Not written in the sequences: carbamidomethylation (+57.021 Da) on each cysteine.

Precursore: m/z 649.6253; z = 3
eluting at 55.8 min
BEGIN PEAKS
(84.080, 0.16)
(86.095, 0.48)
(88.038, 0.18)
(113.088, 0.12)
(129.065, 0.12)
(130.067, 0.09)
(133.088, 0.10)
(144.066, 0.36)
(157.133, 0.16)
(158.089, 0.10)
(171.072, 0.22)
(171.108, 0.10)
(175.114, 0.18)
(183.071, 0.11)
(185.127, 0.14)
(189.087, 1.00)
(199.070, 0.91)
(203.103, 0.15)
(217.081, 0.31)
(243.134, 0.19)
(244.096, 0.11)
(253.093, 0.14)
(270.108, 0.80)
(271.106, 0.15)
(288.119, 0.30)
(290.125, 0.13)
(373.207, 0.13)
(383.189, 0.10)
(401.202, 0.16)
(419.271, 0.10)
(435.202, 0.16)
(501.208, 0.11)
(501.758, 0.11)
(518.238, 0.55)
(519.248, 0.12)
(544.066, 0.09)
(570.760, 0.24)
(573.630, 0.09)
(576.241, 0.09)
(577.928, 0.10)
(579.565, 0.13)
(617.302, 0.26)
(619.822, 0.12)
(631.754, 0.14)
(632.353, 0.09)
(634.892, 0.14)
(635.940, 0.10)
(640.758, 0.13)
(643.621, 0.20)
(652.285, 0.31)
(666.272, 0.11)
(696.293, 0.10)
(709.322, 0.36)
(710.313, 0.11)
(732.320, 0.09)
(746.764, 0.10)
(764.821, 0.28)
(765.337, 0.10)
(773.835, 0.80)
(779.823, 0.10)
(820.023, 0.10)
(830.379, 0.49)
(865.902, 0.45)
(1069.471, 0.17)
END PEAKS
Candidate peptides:
1. DTALENYAAEHDVPMDR, probability 99%
Molecular formula: C81H123N23O31S
Bonds covered: 10 of 16
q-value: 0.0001
From protein: phosphoserine phosphatase (serB, I3R8R1)
Taxon: Haloferax mediterranei
Order taken from the database: D1-T2, A9-E10, H11-D12, P14-R17
Fragment matches: 86.095 = L/I immonium, 88.038 = a1, 157.133 = int AL-CO, 185.127 = int AL, 189.087 = a2, 199.070 = b2-H2O, 217.081 = b2, 243.134 = int LE, 253.093 = int HD, 270.108 = b3-H2O, 288.119 = b3, 373.207 = a4, 383.189 = b4-H2O, 401.202 = b4, 435.202 = y7++, 501.208 = y4-NH3, 518.238 = y4, 570.760 = y10++, 617.302 = y5, 643.621 = precursor-H2O+++, 652.285 = y11++, 709.322 = y12++, 764.821 = y13-H2O++, 773.835 = y13++, 830.379 = y14++, 865.902 = y15++, 1069.471 = y9

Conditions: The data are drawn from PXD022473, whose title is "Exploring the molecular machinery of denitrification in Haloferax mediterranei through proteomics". Organism: Haloferax mediterranei ATCC 33500. Sample conditions: strain: R-4 (ATCC 33500); material: membrane fraction (detergent micelles); genotype: wild type; treatment: anaerobic with 50 mM nitrate (denitrifying); time: 6 days anaerobic incubation; medium: 20% salt water with 0.5% yeast extract; extract: Triton X-100 solubilised membrane proteins; method: reversed-phase peptide LC, positive ESI QTOF, Auto MS/MS. Digestion: trypsin. These are CID spectra.